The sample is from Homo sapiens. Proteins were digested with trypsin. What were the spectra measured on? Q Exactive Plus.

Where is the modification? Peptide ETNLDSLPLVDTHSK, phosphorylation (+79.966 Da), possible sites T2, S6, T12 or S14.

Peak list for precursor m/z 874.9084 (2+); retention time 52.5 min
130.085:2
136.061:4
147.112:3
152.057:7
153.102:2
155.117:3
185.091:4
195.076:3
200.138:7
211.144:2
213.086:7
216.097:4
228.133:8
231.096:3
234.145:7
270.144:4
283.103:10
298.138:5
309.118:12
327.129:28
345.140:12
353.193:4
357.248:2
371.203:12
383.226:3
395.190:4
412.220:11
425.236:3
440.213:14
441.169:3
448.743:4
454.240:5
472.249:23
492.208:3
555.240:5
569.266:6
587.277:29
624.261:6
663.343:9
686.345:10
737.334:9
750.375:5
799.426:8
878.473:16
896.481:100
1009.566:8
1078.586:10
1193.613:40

The modification resides on S6; written in full, ETNLDS(+79.97)LPLVDTHSK. It is S6, and not T2, that fits b2 at 231.096 and b3 at 345.140. Ion evidence (y4 at 472.249, y5 at 587.277 and y8 at 896.481) fits S6, not T12. Ion evidence (y4 at 472.249, y5 at 587.277 and y8 at 896.481) fits S6, not S14.

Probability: 0.99
Fragment ions:
- 130.085: y1-NH3
- 147.112: y1
- 200.138: int. NL-CO
- 211.144: int. LP
- 213.086: b2-H2O
- 216.097: int. TN
- 228.133: int. NL
- 231.096: b2
- 234.145: y2
- 327.129: b3-H2O
- 345.140: b3
- 353.193: y3-H2O
- 371.203: y3
- 425.236: int. PLVD
- 440.213: b4-H2O
- 441.169: int. DTHS
- 448.743: y8++
- 454.240: y4-H2O
- 472.249: y4
- 555.240: b5-H2O
- 569.266: y5-H2O
- 587.277: y5
- 663.343: int. PLVDTH
- 686.345: y6
- 799.426: y7
- 878.473: y8-H2O
- 896.481: y8
- 1009.566: y9
- 1078.586: y10-H3PO4
- 1193.613: y11-H3PO4